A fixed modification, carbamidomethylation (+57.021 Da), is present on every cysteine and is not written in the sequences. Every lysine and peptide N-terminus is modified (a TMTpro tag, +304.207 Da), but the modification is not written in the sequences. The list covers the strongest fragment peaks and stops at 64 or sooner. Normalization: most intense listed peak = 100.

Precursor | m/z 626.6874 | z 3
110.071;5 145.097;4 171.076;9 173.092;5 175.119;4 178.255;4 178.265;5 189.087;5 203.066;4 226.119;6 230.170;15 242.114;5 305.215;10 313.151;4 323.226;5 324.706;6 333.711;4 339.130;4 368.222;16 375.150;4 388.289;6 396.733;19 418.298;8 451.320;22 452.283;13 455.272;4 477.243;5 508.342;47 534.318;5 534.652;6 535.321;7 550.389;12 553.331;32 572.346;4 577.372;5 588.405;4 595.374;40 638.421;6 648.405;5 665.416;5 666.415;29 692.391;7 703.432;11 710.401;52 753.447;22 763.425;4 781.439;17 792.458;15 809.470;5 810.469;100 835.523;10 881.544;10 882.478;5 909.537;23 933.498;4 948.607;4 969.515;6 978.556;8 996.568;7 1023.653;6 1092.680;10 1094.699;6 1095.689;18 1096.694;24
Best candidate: FTISGVSTADSGK
Certainty: 0.99
Next best: none
Mods: only the fixed ones | Molecular formula: C70[13C]14H138N16[15N]4O27 | Calculated monoisotopic mass: 1877.0391 Da | Precursor mass error: +0.7 ppm | Share of listed intensity explained: 66% | Bonds covered: 12 of 12
Annotated peaks:
110.071;5 [unassigned] 145.097;4 [int TA-CO] 171.076;9 [int ST-H2O] 173.092;5 [int TA] 175.119;4 [unassigned] 178.255;4 [unassigned] 178.265;5 [unassigned] 189.087;5 [int ST] 203.066;4 [int DS] 226.119;6 [unassigned] 230.170;15 [unassigned] 242.114;5 [unassigned] 305.215;10 [cleaved tag] 313.151;4 [unassigned] 323.226;5 [unassigned] 324.706;6 [unassigned] 333.711;4 [unassigned] 339.130;4 [unassigned] 368.222;16 [unassigned] 375.150;4 [int STAD] 388.289;6 [unassigned] 396.733;19 [unassigned] 418.298;8 [unassigned] 451.320;22 [y1] 452.283;13 [b1] 455.272;4 [unassigned] 477.243;5 [unassigned] 508.342;47 [y2] 534.318;5 [unassigned] 534.652;6 [unassigned] 535.321;7 [b2-H2O] 550.389;12 [unassigned] 553.331;32 [b2] 572.346;4 [unassigned] 577.372;5 [unassigned] 588.405;4 [unassigned] 595.374;40 [y3] 638.421;6 [a3] 648.405;5 [b3-H2O] 665.416;5 [unassigned] 666.415;29 [b3] 692.391;7 [y4-H2O] 703.432;11 [unassigned] 710.401;52 [y4] 753.447;22 [b4] 763.425;4 [y5-H2O] 781.439;17 [y5] 792.458;15 [b5-H2O] 809.470;5 [unassigned] 810.469;100 [b5] 835.523;10 [unassigned] 881.544;10 [a6] 882.478;5 [y6] 909.537;23 [b6] 933.498;4 [unassigned] 948.607;4 [unassigned] 969.515;6 [y7] 978.556;8 [b7-H2O] 996.568;7 [b7] 1023.653;6 [unassigned] 1092.680;10 [unassigned] 1094.699;6 [unassigned] 1095.689;18 [unassigned] 1096.694;24 [unassigned]

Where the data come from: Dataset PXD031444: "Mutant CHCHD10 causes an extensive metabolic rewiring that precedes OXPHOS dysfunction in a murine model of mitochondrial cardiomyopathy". Sample source (organism): Mus musculus. Recorded for this sample: material: heart. Proteins were cut into peptides with trypsin. Fragmentation: HCD; instrument: Orbitrap Fusion Lumos.